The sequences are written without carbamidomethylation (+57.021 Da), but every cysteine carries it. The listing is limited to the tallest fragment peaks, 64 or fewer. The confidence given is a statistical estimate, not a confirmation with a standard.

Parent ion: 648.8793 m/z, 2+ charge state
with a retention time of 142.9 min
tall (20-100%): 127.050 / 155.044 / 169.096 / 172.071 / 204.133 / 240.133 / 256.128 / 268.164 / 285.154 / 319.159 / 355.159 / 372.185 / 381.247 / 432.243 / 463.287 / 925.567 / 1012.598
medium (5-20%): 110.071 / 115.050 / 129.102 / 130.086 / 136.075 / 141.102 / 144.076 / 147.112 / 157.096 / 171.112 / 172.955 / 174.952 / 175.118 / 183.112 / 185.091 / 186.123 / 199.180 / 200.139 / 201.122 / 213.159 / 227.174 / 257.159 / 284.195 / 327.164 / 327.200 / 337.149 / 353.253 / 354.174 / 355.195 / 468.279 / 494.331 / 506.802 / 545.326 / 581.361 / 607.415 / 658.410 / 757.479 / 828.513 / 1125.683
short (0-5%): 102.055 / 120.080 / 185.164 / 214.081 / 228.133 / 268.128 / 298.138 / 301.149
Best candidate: GNISPAVLIIDGK
Match probability: 99%
Formula: C58H101N15O18
Mass error: -0.7 ppm
Explained intensity: 83%
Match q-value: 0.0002
Species: Brugia malayi
Neutral mass: 1295.744 Da
Explained peaks: y1-18 at 129.102, y1-17 at 130.086, internal-PA-28 at 141.102, a2 at 144.076, y1 at 147.112, b2-17 at 155.044, internal-SP-28 at 157.096, internal-PA at 169.096, internal-AV at 171.112, b2 at 172.071, internal-IS-18 at 183.112, internal-SP at 185.091, internal-VL-28 at 185.164, y2-18 at 186.123, internal-LI-28 at 199.180, internal-NI-28 at 200.139, internal-IS at 201.122, y2 at 204.133, internal-VL at 213.159, internal-LI at 227.174, internal-NI at 228.133, internal-SPA at 256.128, a3 at 257.159, b3-17 at 268.128, internal-PAV at 268.164, internal-AVL at 284.195, b3 at 285.154, y3-18 at 301.149, y3 at 319.159, b4-18 at 354.174, b4-17 at 355.159, internal-SPAV at 355.195, b4 at 372.185, internal-PAVL at 381.247, y4 at 432.243, y9^2 at 463.287, internal-PAVLI at 494.331, y10^2 at 506.802, y5 at 545.326, internal-PAVLII at 607.415, y6 at 658.410, y7 at 757.479, y8 at 828.513, y9 at 925.567, y10 at 1012.598, y11 at 1125.683

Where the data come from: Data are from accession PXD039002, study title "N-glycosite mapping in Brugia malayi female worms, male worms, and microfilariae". Organism(s): Brugia malayi. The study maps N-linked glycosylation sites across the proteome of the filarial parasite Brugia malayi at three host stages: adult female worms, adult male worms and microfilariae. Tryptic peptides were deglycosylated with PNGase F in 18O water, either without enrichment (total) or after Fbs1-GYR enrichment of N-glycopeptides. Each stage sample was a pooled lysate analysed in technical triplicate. Recorded for this sample: material: whole worms; time: adult male; treatment: PNGase F deglycosylation in 18O water; extract: total tryptic peptides (no enrichment). Digestion protease: trypsin. Source instrument: Q Exactive.